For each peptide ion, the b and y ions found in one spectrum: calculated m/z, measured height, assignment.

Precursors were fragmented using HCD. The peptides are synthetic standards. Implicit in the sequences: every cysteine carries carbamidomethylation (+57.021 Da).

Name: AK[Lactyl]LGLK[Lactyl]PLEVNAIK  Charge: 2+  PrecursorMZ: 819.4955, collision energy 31
147.113 (1084) y1
260.197 (322) y2
272.160 (10000) b2
331.234 (458) y3
385.245 (2871) b3
442.266 (2167) b4
445.277 (1770) y4
542.324 (329) y9++
544.345 (584) y5
555.350 (1837) b5
597.361 (57) b10++
598.866 (43) y10++
673.388 (993) y6
683.919 (160) y12++
755.466 (767) b6
786.472 (234) y7
883.525 (9434) y8
1083.641 (2927) y9
1094.646 (57) b9
1196.725 (599) y10
1253.746 (3386) y11
1366.830 (1428) y12

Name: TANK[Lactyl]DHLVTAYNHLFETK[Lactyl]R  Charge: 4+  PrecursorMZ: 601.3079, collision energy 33
173.092 (2673) b2
175.119 (1107) y1
244.129 (82) b4++
287.135 (94) b3
370.172 (350) b6++
375.235 (241) y2
426.714 (242) b7++
476.248 (132) b8++
476.283 (1174) y3
487.251 (72) b4
501.772 (1527) y7++
513.251 (96) b13+++
526.772 (75) b9++
558.793 (541) y8++
562.291 (103) b10++
600.985 (280) y14+++
602.278 (253) b5
605.325 (2094) y4
639.327 (158) y15+++
640.325 (604) y9++
643.822 (72) b11++
675.844 (850) y10++
706.032 (910) y16+++
726.367 (2566) y11++
739.337 (446) b6
744.047 (3357) y17+++
752.394 (10000) y5
767.726 (1500) y18+++
775.902 (2109) y12++
832.444 (894) y13++
852.421 (381) b7
865.478 (4897) y6
900.973 (586) y14++
951.489 (838) b8
958.487 (699) y15++
1002.537 (1226) y7
1014.495 (88) b17++
1058.545 (90) y16++
1114.553 (808) b18++
1115.566 (437) y17++
1116.580 (792) y8
1123.574 (242) b10
1279.643 (406) y9
1286.638 (141) b11
1350.680 (258) y10
1400.680 (106) b12
1451.728 (384) y11
1550.796 (98) y12

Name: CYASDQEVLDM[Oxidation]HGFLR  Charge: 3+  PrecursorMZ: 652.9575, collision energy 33
175.119 (9258) y1
288.203 (2563) y2
315.180 (833) y5++
388.697 (1407) y6++
435.271 (1284) y3
446.211 (1685) y7++
492.293 (7432) y4
502.753 (2412) y8++
552.287 (1504) y9++
629.352 (5659) y5
680.838 (1146) y11++
738.351 (2306) y12++
776.387 (5815) y6
781.867 (2744) y13++
817.386 (4392) y14++
891.414 (6689) y7
1004.498 (10000) y8
1103.567 (5908) y9
1232.609 (2544) y10

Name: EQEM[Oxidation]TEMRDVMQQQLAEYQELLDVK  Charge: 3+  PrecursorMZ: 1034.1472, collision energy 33
147.113 (4773) y1
246.181 (6675) y2
258.108 (7402) b2
361.208 (3662) y3
387.151 (1321) b3
474.292 (4160) y4
587.376 (4883) y5
716.419 (1591) y6
844.477 (1913) y7
1007.541 (3467) y8
1136.583 (4446) y9
1207.620 (10000) y10
1265.514 (3545) b10
1320.705 (4177) y11
1396.554 (2219) b11
1524.613 (2162) b12